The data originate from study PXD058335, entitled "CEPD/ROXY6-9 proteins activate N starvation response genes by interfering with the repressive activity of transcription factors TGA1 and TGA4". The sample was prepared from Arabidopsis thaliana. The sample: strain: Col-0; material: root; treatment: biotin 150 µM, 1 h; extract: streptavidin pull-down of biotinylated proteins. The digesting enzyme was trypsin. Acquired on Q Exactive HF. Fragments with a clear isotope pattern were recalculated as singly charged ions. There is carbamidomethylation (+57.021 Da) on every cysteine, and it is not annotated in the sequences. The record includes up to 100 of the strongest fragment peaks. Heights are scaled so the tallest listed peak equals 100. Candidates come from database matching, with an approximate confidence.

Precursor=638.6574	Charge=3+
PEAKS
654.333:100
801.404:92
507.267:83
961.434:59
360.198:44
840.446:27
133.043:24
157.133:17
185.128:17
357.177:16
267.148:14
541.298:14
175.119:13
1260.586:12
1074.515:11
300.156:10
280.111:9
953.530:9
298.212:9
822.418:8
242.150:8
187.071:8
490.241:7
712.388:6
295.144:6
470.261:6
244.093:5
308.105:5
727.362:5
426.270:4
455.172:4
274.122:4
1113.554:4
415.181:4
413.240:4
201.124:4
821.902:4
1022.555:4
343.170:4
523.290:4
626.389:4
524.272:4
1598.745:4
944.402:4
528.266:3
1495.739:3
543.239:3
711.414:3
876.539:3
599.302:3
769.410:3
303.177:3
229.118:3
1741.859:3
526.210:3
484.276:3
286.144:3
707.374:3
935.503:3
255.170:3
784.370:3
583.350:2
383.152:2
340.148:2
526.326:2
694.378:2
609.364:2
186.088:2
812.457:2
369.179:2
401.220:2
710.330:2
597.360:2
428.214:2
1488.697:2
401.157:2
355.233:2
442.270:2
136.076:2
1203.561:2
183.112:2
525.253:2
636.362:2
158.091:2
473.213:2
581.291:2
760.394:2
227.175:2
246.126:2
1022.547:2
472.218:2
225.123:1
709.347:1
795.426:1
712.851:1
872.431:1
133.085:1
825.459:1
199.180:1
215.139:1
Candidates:
  ALLQDIGELCFFFGQR - near certain, 99%
Formula: C88H132N22O24S
Share of listed intensity explained: 85%
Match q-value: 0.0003
Measured neutral mass: 1912.950 Da
Fragment ions:
133.043  Imm-C(cam)
157.133  a2
158.091  y1-NH3
175.119  y1
185.128  b2
186.088  int GQ
187.071  int GE
199.180  int LL-CO
201.124  int DI-CO
227.175  int LL
229.118  int DI
242.150  int LQ
244.093  int QD
246.126  int LC-CO
267.148  int FF-CO
274.122  int LC
280.111  int CF-CO
295.144  int FF
298.212  b3
300.156  int IGE
303.177  y2
308.105  int CF
343.170  y3-NH3
355.233  int LLQ
357.177  int LQD
360.198  y3
413.240  int IGEL
415.181  int DIGE
426.270  b4
455.172  int CFF
470.261  int LLQD
490.241  y4-NH3
507.267  y4
523.290  b5-H2O
524.272  b5-NH3
541.298  b5
654.333  y5
694.378  b7-NH3
784.370  y6-NH3
801.404  y6
840.446  b8
944.402  y7-NH3
953.530  b9
961.434  y7
1074.515  y8
1113.554  b10
1203.561  y9
1260.586  y10
1488.697  y12
1598.745  y13-H2O